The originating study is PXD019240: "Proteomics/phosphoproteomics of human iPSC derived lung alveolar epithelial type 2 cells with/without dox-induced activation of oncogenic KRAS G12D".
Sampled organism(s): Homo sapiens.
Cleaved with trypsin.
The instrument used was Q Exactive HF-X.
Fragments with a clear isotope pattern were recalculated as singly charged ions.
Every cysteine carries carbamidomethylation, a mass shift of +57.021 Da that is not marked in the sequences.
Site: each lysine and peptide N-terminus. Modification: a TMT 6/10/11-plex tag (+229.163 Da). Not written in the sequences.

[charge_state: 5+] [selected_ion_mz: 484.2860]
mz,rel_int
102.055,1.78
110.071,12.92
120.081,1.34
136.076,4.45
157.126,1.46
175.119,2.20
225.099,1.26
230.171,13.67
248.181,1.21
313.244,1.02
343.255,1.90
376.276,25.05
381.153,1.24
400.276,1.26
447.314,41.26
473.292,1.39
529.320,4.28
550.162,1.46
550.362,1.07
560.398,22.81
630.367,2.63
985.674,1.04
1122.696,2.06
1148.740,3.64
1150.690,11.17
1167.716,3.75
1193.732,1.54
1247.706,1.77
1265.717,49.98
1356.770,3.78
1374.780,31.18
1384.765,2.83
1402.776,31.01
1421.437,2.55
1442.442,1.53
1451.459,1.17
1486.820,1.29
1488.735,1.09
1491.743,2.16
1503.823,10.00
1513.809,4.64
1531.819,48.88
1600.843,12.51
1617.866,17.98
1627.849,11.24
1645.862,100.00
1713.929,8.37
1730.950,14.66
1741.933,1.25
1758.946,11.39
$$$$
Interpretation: LGETYKDHENIVIAK
Confidence: high, 99%
Close rivals: none in contention
Mods: only the fixed ones
Calculated monoisotopic mass: 2416.3934 Da
Matched intensity: 90%
Order not shown by the fragments: Y5-K6
Identified fragments: 376.28 (y1), 447.31 (y2), 560.40 (y3), 343.26 (b1), 400.28 (b2), 529.32 (b3), 630.37 (b4), 1150.69 (b6), 1265.72 (b7), 1402.78 (b8), 1531.82 (b9), 1645.86 (b10), 1758.95 (b11), 1247.71 (b7-H2O), 1384.77 (b8-H2O), 1513.81 (b9-H2O), 1627.85 (b10-H2O), 1741.93 (b11-NH3), 1122.70 (a6), 1374.78 (a8), 1503.82 (a9), 1617.87 (a10), 1730.95 (a11), 381.15 (HEN internal), 473.29 (KD internal), 102.06 (Imm-E), 110.07 (Imm-H), 136.08 (Imm-Y), 230.17 (tag ion)